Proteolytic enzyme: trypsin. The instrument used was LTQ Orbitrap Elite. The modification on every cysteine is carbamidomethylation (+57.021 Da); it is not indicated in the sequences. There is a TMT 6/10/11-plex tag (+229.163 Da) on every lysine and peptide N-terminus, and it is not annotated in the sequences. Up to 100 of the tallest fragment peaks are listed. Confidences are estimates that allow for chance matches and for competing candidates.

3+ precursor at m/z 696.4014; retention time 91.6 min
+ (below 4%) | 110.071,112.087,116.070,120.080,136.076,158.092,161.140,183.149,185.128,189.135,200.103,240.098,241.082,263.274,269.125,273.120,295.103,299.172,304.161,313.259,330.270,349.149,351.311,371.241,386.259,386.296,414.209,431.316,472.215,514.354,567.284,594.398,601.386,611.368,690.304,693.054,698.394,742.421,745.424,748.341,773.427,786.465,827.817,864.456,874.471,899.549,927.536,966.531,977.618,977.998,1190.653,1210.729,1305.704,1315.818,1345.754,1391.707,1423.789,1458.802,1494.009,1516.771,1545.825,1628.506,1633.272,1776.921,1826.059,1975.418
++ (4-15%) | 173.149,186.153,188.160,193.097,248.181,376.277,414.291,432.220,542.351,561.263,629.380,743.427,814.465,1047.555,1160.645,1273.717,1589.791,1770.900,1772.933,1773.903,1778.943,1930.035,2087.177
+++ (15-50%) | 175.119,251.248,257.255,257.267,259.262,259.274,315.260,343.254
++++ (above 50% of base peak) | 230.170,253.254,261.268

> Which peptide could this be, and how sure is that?
1. LAQSNAILKEEQER	very high

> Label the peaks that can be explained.
immonium R-NH3 (112.087), y1-NH3 (158.092), y1 (175.119), tag ion (230.170), internal SNA (273.120), internal NAI (299.172), y2 (304.161), a1 (315.260), b1 (343.254), a2 (386.296), y3-H2O (414.209), b2 (414.291), y3 (432.220), a3 (514.354), b3 (542.351), y4 (561.263), a4 (601.386), b4-H2O (611.368), b4 (629.380), y5 (690.304), b5 (743.427), y11++ (773.427), a6 (786.465), b6 (814.465), y13-NH3++ (864.456), a7 (899.549), b7 (927.536), y6 (1047.555), y7 (1160.645), y8 (1273.717), y10 (1458.802), y11 (1545.825), precursor (2087.177)

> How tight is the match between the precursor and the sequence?
The error is +1.7 ppm, given a calculated m/z of 696.4002.